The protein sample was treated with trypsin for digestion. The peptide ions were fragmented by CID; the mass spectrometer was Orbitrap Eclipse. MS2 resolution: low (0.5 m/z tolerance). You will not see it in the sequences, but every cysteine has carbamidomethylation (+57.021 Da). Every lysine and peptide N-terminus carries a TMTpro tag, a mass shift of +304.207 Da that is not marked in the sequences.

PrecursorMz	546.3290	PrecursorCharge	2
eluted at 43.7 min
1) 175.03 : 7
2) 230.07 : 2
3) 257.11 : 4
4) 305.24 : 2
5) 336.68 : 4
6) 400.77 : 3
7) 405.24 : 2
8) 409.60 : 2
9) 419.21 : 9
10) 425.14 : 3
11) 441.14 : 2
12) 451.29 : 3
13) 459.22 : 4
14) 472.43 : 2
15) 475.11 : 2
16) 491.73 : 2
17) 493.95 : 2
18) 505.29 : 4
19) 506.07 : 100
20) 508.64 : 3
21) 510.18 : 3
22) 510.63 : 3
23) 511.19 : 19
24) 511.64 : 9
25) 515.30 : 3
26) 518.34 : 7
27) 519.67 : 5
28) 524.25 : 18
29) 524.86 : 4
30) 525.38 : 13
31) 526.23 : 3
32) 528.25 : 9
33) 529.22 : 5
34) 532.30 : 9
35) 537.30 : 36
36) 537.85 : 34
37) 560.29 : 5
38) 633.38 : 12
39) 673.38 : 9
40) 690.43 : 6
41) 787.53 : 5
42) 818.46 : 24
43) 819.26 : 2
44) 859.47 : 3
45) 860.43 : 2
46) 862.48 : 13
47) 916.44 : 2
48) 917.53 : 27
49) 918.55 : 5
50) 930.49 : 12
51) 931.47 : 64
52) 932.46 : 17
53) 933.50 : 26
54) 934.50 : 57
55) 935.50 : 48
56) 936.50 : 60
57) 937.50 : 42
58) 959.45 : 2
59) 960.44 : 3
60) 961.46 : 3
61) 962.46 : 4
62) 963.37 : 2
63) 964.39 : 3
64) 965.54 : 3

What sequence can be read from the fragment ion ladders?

The precursor's neutral mass is 1090.643 Da, given m/z 546.3290 and charge 2+.

y ladder (C-terminus first), start = water + proton (19.018):
y1 175.03: +156.01 = R
y? 459.22: +284.19 = perhaps F + H, or H + M(+15.99), or Q + R (order unknown)
y? 560.29: +101.07 = T
y? 673.38: +113.09 = L/I
Mass difference, last y ion to MH+: 418.27 = N with the terminal +304.21

From a start of one proton (1.007), the b ions read from the N-terminal end:
b1 419.21: +418.20 = N with the terminal +304.21
b2 532.30: +113.09 = L/I
b3 633.38: +101.08 = T
b4 690.43: +57.05 = G
b5 818.46: +128.03 = Q
b6 917.53: +99.07 = V
End of the b ladder to MH+ - H2O: 156.11 = R

Match: NLTGQVR, calculated mass 1090.642 Da. Note that the steps do not separate L from I.

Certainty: confident, 99%
Annotation:
175.03 → y1
257.11 → y2-NH3
419.21 → b1
459.22 → y4
515.30 → b2-NH3
532.30 → b2
537.30 → precursor-H2O^2
560.29 → y5
633.38 → b3
673.38 → y6
690.43 → b4
818.46 → b5
917.53 → b6
918.55 → b6 13C